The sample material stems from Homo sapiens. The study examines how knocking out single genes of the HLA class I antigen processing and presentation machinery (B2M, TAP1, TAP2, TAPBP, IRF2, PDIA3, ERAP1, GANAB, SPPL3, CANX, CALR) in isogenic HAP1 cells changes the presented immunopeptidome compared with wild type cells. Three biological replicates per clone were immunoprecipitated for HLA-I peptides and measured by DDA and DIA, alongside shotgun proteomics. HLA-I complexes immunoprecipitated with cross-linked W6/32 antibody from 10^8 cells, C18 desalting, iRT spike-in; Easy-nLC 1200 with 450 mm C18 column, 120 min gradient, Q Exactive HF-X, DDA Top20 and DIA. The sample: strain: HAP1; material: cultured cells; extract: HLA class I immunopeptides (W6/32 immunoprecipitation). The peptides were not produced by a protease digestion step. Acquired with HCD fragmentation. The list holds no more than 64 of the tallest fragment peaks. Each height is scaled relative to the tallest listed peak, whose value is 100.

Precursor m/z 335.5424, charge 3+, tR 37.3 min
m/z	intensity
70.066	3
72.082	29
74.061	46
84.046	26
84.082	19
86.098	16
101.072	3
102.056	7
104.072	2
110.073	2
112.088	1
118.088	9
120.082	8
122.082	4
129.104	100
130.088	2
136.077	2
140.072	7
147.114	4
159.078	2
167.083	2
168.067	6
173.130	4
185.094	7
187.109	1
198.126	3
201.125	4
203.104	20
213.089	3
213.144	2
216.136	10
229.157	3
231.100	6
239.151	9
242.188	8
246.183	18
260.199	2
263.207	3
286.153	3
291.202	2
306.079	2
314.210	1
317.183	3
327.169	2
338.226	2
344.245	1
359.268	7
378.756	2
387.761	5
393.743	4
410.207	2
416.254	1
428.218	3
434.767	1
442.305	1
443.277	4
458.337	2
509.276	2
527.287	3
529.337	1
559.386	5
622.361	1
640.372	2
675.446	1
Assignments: [(118.09, "y1"), (246.18, "y2"), (359.27, "y3"), (458.34, "y4"), (559.39, "y5"), (344.25, "y6^2"), (387.76, "y7^2"), (231.10, "b2"), (229.16, "y2-NH3"), (378.76, "y7-H2O^2"), (443.28, "y8-H2O^2"), (213.09, "b2-H2O"), (428.22, "b4-H2O"), (74.06, "a1"), (203.10, "a2"), (314.21, "int TVI"), (317.18, "int SKT"), (416.25, "int SKTV"), (442.31, "int KTVI"), (72.08, "immonium V"), (84.05, "immonium E-H2O"), (84.08, "immonium K-NH3"), (86.10, "immonium L/I"), (102.06, "immonium E")]
Candidate: TESKTVIKV
Posterior probability: 0.99
Modifications: none | Precursor mass error: +13.9 ppm | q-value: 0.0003 | Protein: Nucleosome-remodeling factor subunit BPTF (BPTF, Q12830) | Protein positions: 1723-1731 | Species: Homo sapiens | Observed mass: 1003.605 Da